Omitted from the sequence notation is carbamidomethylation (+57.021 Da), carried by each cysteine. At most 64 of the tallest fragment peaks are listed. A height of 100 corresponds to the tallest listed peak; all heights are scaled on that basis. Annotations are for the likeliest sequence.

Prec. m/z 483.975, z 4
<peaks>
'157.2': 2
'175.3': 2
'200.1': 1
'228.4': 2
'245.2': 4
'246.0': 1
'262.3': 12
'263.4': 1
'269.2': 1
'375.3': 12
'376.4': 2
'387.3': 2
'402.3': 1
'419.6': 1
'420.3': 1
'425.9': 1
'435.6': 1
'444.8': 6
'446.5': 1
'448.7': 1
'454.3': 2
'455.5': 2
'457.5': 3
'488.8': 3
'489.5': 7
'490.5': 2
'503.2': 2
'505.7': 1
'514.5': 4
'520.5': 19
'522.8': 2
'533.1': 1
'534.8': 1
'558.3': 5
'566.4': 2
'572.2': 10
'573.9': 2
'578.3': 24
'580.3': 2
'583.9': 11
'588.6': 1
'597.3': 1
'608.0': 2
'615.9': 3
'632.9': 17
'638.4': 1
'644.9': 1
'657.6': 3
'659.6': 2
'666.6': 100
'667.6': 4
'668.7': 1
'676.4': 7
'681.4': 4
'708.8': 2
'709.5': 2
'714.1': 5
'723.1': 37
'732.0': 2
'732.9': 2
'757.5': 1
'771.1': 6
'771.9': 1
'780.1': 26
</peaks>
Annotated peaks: 262.3: y2, 375.3: y3, 489.5: y4, 608.0: y11^2+, 583.9: y15^3+, 457.5: b8^2+, 666.6: b12^2+, 723.1: b13^2+, 780.1: b14^2+, 520.5: b14^3+, 572.2: b5-H2O, 376.4: y3 isotope, 490.5: y4 isotope
Ranked matches:
- AIMHHEGHMDDGLNLSR | 0.99
Modified residues: none; Theoretical neutral mass: 1931.8730 Da; Cleavages seen: 7 of 16; Protein: Ryanodine receptor 2 (Ryr2, E9Q401); Location: 391-407; Species: Mus musculus; Stretches of unproven order: A1-I2, M3-E6, G7-H8, M9-G12, S16-R17

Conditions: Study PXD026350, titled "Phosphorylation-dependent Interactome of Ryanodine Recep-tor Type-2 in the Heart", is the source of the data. The sample analysed here came from Mus musculus. The protease here was trypsin. Instrument and fragmentation method: LTQ Orbitrap Discovery, CID. Low-resolution MS/MS; allow 0.5 m/z on fragment masses.